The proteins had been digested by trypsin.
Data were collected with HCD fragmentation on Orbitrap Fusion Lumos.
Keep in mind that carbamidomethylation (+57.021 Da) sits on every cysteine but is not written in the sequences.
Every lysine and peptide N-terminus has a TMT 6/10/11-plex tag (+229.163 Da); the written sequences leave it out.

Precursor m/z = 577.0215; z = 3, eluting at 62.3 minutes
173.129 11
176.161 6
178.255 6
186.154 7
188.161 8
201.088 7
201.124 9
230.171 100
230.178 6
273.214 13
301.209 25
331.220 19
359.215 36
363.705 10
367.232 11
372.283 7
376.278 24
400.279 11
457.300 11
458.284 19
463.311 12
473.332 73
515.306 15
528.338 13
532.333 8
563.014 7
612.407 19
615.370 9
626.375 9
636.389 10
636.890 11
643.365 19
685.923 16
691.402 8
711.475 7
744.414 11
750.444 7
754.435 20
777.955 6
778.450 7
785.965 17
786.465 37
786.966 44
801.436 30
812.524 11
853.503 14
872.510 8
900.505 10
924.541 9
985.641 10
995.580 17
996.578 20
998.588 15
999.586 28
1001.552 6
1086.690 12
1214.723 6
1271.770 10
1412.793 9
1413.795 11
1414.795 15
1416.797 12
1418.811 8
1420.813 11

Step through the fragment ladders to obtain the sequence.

The precursor's neutral mass is 1728.043 Da, given m/z 577.0215 and charge 3+.

y ions in order from the C-terminus, measured from water plus a proton (19.018):
y1 376.278: +357.260 = K(+229.16)
y2 473.332: +97.054 = P
y(n) 985.641: +512.309 = a gap of unknown composition
y(n) 1086.690: +101.049 = T
y(n) 1271.770: +185.080 = a gap that may be A + N, or G + Q (this step gives no order)
Step from the final y ion to the whole peptide (MH+): 457.28 = a gap that may be D + L/I, or E + V, after taking off the terminal +229.16 (this step gives no order)

b series read N-terminus first; origin at a proton (1.007):
b1 359.215: +358.208 = a gap consistent with E, after taking off the terminal +229.16
b2 458.284: +99.069 = V
b3 515.306: +57.022 = G
b4 643.365: +128.059 = Q
b5 744.414: +101.049 = T
b6 801.436: +57.022 = G
b7 900.505: +99.069 = V
b8 1001.552: +101.047 = T

Between the cleavages of b 1001.552 and y 473.332, by the precursor mass: 255.17 = a gap that may be R + V (this step gives no order)

These steps get as far as [358.208]VGQTGVT[255.17]PK, leaving the gaps open.

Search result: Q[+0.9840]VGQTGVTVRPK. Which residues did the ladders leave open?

358.208: [+229.1629]-Q[+0.9840], 358.206 by calculation
255.17: VR, 255.170 by calculation
Peptide mass: 1728.030 Da (calculated).

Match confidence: 99%
Fragment annotation: 376.278: y1; 473.332: y2; 985.641: y7; 1086.690: y8; 1271.770: y10; 636.389: y10^2; 685.923: y11^2; 359.215: b1; 458.284: b2; 515.306: b3; 643.365: b4; 744.414: b5; 801.436: b6; 900.505: b7; 1001.552: b8; 612.407: y3-NH3; 711.475: y4-NH3; 812.524: y5-NH3; 331.220: a1; 615.370: a4; 872.510: a7; 230.171: tag ion; 636.890: y10^2 iso1